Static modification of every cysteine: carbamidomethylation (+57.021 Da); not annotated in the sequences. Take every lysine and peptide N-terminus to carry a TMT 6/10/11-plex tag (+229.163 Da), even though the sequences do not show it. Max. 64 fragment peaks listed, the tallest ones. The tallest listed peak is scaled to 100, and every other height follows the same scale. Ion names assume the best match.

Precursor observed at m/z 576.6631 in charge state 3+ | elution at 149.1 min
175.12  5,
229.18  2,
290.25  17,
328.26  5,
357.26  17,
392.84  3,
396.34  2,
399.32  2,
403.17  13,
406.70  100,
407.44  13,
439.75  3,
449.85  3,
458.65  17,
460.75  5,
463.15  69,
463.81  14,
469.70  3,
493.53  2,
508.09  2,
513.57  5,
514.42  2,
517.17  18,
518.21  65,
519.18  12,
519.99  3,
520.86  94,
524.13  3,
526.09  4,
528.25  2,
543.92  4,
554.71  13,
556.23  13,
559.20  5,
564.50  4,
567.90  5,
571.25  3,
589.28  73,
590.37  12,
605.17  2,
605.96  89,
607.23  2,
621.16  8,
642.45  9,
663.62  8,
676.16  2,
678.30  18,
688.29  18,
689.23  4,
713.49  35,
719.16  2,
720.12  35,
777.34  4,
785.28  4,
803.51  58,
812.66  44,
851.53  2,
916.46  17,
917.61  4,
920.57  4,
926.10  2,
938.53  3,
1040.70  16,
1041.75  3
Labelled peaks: 175.12: y1 +R, 290.25: y2 +D, 403.17: y3 +L, 518.21: y4 +D, 589.28: y5 +A, 688.29: y6 +V, 803.51: y7 +D, 916.46: y8 +L, 458.65: y8^2, 543.92: y10^2 +AV, 513.57: b3 +IAV, 642.45: b4 +E, 713.49: b5 +A, 357.26: b5^2, 812.66: b6 +V, 463.15: b7^2 +L, 1040.70: b8 +D, 520.86: b8^2, 605.96: b10^2 +VA, 663.62: b11^2 +D, 720.12: b12^2 +L, 396.34: b2-H2O, 514.42: b3 isotope, 519.18: y4 isotope, 590.37: y5 isotope, 689.23: y6 isotope, 917.61: y8 isotope, 1041.75: b8 isotope
Possible peptides:
1. IAVEAVLDVADLDR (0.99)
PTMs: only the fixed ones
Formula: C73[13C]4H131N18[15N]O25
Precursor mass error: +0.4 ppm
Explained intensity: 72%
Bond coverage: 11 of 13
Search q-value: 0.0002
Source protein: T-complex protein 1 subunit epsilon (PAPYR_797, A0ABQ8UUH6)
Position in protein: 188-201
Protein's organism: Paratrimastix pyriformis

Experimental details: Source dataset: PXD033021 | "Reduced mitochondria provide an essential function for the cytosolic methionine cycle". The specimen is from Paratrimastix pyriformis. Sample conditions: material: cells; tmt channels: differential centrifugation subcellular fractions (LOPIT). Protease for the digest: trypsin. MS/MS on Orbitrap Fusion, fragmentation by CID. Fragment masses are of low resolution, good to about 0.5 m/z.